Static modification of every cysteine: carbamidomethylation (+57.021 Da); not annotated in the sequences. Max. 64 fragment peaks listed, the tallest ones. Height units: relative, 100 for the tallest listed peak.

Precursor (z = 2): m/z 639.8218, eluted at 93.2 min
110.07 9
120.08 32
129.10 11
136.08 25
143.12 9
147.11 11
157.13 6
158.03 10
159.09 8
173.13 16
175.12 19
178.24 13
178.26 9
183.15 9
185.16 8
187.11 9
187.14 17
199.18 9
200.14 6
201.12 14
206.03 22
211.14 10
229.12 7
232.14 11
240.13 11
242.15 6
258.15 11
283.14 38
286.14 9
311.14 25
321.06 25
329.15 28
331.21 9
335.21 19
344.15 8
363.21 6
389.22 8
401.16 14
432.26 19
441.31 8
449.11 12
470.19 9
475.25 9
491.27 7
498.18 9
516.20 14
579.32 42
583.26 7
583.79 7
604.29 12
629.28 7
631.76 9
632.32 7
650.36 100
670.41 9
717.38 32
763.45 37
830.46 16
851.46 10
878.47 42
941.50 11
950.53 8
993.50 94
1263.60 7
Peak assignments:
mz,ion
120.08,Imm-F
173.13,TV-CO internal
175.12,y1
201.12,TV internal
229.12,IN[Deamidated] internal
232.14,y2
258.15,a3
286.14,b3
331.21,y3
344.15,IN[Deamidated]D internal
401.16,b4
432.26,y4
498.18,b5-H2O
516.20,b5
579.32,y5
629.28,b6
650.36,y6
763.45,y7
878.47,y8
993.50,y9
Shortlist:
#1 DGIN[Deamidated]DIAFTVGR 0.99
Elemental formula: C55H87N15O20
Error: +3.0 ppm
Share of listed intensity explained: 48%
Bond coverage: 9 of 11
Precursor neutral mass: 1277.629 Da

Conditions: Species sampled: Moorella thermoacetica ATCC 39073. Recorded for this sample: strain: ATCC 39073. Digested with trypsin. Fragmentation: HCD; instrument: Orbitrap Fusion Lumos.